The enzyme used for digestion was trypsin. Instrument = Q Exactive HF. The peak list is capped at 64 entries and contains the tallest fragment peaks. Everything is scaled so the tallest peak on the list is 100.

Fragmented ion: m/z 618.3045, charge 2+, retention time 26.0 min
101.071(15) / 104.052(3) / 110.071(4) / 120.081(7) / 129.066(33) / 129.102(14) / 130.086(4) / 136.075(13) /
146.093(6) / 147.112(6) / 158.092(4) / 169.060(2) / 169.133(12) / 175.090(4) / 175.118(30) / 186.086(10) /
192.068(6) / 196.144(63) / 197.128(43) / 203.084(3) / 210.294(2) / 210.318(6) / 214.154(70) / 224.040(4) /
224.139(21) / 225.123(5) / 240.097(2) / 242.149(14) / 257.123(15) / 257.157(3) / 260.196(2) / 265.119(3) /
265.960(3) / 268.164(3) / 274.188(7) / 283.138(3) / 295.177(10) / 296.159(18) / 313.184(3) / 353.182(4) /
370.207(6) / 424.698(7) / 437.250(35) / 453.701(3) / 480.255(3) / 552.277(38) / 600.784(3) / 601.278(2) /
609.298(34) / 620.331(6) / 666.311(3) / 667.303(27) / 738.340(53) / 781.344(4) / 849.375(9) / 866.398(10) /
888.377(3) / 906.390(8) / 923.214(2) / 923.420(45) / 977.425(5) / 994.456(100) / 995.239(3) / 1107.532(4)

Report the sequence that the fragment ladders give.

Neutral precursor mass: 1234.594 Da, from m/z 618.3045 at charge 2+.

The y series goes from the C-terminus, and its starting value is water plus a proton (19.018):
y1 175.118: +156.100 = R
y2 274.188: +99.070 = V
y3 437.250: +163.062 = Y
y4 552.277: +115.027 = D
y5 667.303: +115.026 = D
y6 738.340: +71.037 = A
y7 866.398: +128.058 = Q
y8 923.420: +57.022 = G
y9 994.456: +71.036 = A
y10 1107.532: +113.076 = L/I
Remainder from the last y ion to MH+: 128.07 = Q

Here is the b series, read from the N-terminus and starting from a proton (1.007):
b2 242.149: +241.142 = perhaps L/I + Q (order unknown)
b3 313.184: +71.035 = A
b4 370.207: +57.023 = G

The peptide comes out as QIAGQADDYVR, calculated mass 1234.594 Da. Telling L from I takes more than these masses.

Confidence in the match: 99%
Identified fragments: a1 = 101.071 | int(AG) = 129.066 | imm. Y = 136.075 | y1-NH3 = 158.092 | y1 = 175.118 | int(GQ) = 186.086 | a2 = 214.154 | b2-H2O = 224.139 | b2-NH3 = 225.123 | b2 = 242.149 | int(AGQ) = 257.123 | y2-NH3 = 257.157 | y2 = 274.188 | b3-H2O = 295.177 | b3-NH3 = 296.159 | b3 = 313.184 | b4-NH3 = 353.182 | b4 = 370.207 | y7-H2O(2+) = 424.698 | y3 = 437.250 | y8-NH3(2+) = 453.701 | b5-H2O = 480.255 | y4 = 552.277 | precursor-H2O(2+) = 609.298 | y5 = 667.303 | y6 = 738.340 | b8-H2O = 781.344 | y7-NH3 = 849.375 | y7 = 866.398 | y8-NH3 = 906.390 | y8 = 923.420 | y9-NH3 = 977.425 | y9 = 994.456 | y10 = 1107.532